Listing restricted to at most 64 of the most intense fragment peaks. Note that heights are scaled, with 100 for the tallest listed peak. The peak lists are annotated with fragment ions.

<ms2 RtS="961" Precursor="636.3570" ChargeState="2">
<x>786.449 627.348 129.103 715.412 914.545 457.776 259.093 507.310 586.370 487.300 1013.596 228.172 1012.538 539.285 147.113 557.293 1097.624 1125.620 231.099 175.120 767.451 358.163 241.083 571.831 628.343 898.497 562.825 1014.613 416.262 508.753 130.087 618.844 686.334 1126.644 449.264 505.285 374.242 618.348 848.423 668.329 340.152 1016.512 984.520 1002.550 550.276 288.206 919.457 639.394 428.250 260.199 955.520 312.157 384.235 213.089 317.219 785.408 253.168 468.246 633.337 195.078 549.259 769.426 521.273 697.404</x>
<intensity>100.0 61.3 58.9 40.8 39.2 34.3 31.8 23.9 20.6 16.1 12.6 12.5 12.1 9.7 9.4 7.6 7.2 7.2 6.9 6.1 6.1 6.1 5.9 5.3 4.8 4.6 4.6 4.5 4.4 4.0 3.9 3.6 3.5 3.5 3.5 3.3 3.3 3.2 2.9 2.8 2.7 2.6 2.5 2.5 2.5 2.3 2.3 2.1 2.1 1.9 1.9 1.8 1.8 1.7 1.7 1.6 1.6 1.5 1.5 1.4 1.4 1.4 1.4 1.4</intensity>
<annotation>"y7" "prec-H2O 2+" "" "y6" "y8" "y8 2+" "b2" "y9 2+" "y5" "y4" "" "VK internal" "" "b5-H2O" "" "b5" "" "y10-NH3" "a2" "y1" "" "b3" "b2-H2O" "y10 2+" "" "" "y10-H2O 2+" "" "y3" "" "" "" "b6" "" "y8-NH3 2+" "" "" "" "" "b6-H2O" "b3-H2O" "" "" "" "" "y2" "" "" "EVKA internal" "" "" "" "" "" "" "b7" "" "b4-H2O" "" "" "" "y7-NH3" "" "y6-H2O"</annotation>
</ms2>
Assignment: EEVKAEVAQLR
Confidence: 0.99
Alternative assignments: n/a
Elemental formula: C54H94N16O19; Monoisotopic mass: 1270.6881 Da; Mass error: +8.9 ppm; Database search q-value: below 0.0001; From protein: Bifunctional protein FolD (folD, A0A1M6I5N1); Location: 17-27; Precursor neutral mass: 1270.699 Da; Order not fixed by the main ion series: none

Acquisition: The sample was obtained from Desulfofundulus sp. TPOSR. The study asks which enzymes a newly isolated thermophilic sulfate reducer uses to oxidise methanol, since its methyl transferase operon is incomplete. Cells were grown with sulfate and methanol, ethanol or lactate as electron donor, in medium with or without cobalt and vitamin B12, and whole-cell proteomes were compared by label-free quantification. Recorded for this sample: strain: TPOSR (DSM 110707); genome: GCF_011393055.1; material: cells; treatment: lactate (20 mM) as electron donor; time: mid-exponential phase. Digestion enzyme: trypsin. Acquisition details: instrument Orbitrap Exploris 480, fragmentation HCD.